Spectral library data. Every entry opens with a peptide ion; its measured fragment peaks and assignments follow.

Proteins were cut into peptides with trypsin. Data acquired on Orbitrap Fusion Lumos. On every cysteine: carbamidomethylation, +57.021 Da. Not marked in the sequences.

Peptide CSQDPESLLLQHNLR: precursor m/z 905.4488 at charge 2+
101.071 9 imm. Q
133.043 6 a1
147.113 4
157.061 5
175.119 5 y1
201.123 6 int(SL)
216.097 6 int(SQ)
220.075 10 a2
227.103 5 int(PE)
229.118 7
244.092 5 int(QD)
248.070 11 b2
260.196 7
285.119 4
288.201 4 y2
303.130 12
314.133 6 int(PES)
316.150 15
329.182 6
331.124 5 int(SQD)
358.116 11 b3-H2O
373.281 18
376.128 7 b3
386.170 6
402.246 7 y3
403.188 5
417.217 6
421.211 5
473.143 4 b4-H2O
474.129 4 b4-NH3
491.155 15 b4
496.212 9
502.340 5
512.306 5
513.231 5
514.230 18
522.280 5 y4-NH3
531.235 6
532.241 22
539.302 24 y4
589.376 8
600.309 5
610.291 6
627.315 4
628.317 8
644.323 5
645.326 14
646.329 25
650.346 4
667.362 25 y5
677.411 5
759.415 5
780.445 28 y6
790.492 7
887.514 6
888.495 7
893.530 29 y7
1006.613 14 y8
1093.646 26 y9
1222.693 8 y10
1285.672 6
1302.719 7 y11-NH3
1319.740 100 y11
1434.767 13 y12
Match probability: 0.99

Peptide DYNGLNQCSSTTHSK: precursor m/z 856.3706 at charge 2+
110.071 10 imm. H
129.102 8 y1-H2O
136.075 13 imm. Y
143.117 6
147.112 7 y1
172.071 19 int(NG)
216.134 5 y2-H2O
225.098 10 int(HS)
233.092 6
234.144 28 y2
239.113 6 int(TH)
240.134 6
243.108 11 int(NQ)
251.102 99 a2
251.132 5
268.128 5
278.112 8 int(YN)
279.097 27 b2
285.156 15 int(NGL)
319.165 11
335.136 7 int(YNG)
347.160 7
353.191 8 y3-H2O
363.130 21
371.203 37 y3
375.131 7 b3-H2O
393.139 9 b3
400.183 5
403.195 8
432.151 8 b4-H2O
450.160 54 b4
454.245 5 y4-H2O
461.206 5
472.249 21 y4
500.215 7
514.224 9
518.222 22
535.251 7
546.218 5 b5-NH3
573.298 11 y5
575.247 5 y10++
615.243 5
660.335 20 y6
674.259 5
700.296 6
747.362 41 y7
810.346 5
889.375 9 y8-H2O
890.365 6 y8-NH3
907.392 66 y8
916.366 7
1017.444 8 y9-H2O
1018.425 23 y9-NH3
1035.452 26 y9
1114.451 13
1131.484 8 y10-H2O
1132.465 15 y10-NH3
1149.495 100 y10
1262.577 11 y11
1302.580 6 y12-NH3
1319.580 17
1320.621 9
1340.663 8
1433.650 5 y13
Match probability: 0.99

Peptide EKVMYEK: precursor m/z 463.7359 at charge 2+
101.107 1 imm. K
102.055 7 a1
129.067 1
129.102 100 y1-H2O
130.086 18 y1-NH3
136.076 9 imm. Y
139.087 3
147.113 27 y1
155.118 2
183.149 2
195.113 4
203.121 6 int(VM-CO)
213.123 1
222.123 14
223.107 3
231.116 10 int(VM)
238.155 1
240.134 51 b2-H2O
241.117 1 b2-NH3
241.141 3
256.165 4
258.145 27 b2
265.118 5 int(YE-CO)
267.116 10 int(MY-CO)
276.155 23 y2
293.113 10 int(YE)
295.111 8 int(MY)
311.207 5
321.192 13
339.202 23 b3-H2O
349.157 2
351.166 2
357.212 9 b3
369.176 1
371.175 4
394.180 7 int(VMY)
394.243 5
403.197 5
421.208 2 y3-H2O
422.244 1
424.154 7 int(MYE)
439.218 41 y3
442.247 3
450.236 3
470.243 8 b4-H2O
488.255 1 b4
495.226 2
502.265 2
523.219 3 int(VMYE)
534.239 1
552.248 2 y4-H2O
557.306 2
570.259 47 y4
605.310 3
633.304 4 b5-H2O
651.317 3 b5
669.327 50 y5
679.311 3
762.349 1 b6-H2O
780.393 5 y6-NH3
797.421 10 y6
807.402 2
891.431 2
908.453 19
Match probability: 0.99

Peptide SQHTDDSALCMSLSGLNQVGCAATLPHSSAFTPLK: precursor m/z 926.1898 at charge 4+
104.053 7 imm. M
110.071 3 imm. H
133.043 15 imm. C(cam)
147.112 5 y1
183.149 3 int(LP-CO)
211.143 3 int(LP)
216.079 3
226.081 3
228.134 3 int(LN)
235.118 4 int(PH)
242.150 3
243.109 10 int(NQ)
260.197 3 y2
274.121 4 int(LC)
285.155 4 int(GLN)
292.079 3 int(CM)
353.156 5 b3
357.249 23 y3
361.099 14 int(CMS-H2O)
379.110 4 int(CMS)
458.296 5 y4
483.221 3
512.722 4
542.791 6 y10++
556.257 3
569.232 3 b5
676.400 3 y6
682.347 4
684.249 7 b6
699.377 9
710.324 11
720.885 3 y14++
728.337 8
753.289 4 b7-H2O
763.433 4 y7
771.293 4 b7
824.312 16 b8-H2O
829.426 16 y16++
842.324 25 b8
850.463 13 y8
878.967 3 y17++
911.353 3
937.401 6 b9-H2O
955.408 45 b9
987.519 5 y9
1023.453 3
1024.427 12
1066.562 5 y10-H2O
1084.575 100 y10
1115.443 23 b10
1155.517 3
1197.666 14 y11
1246.475 4 b11
1296.706 3
1298.718 17 y12
1301.595 6
1315.502 21 b12-H2O
1333.506 6 b12
1369.750 13 y13
1440.780 10 y14
1657.824 17 y16
1867.953 6 y18-NH3
1999.003 8 y19
2256.150 12 y22
Match probability: 0.99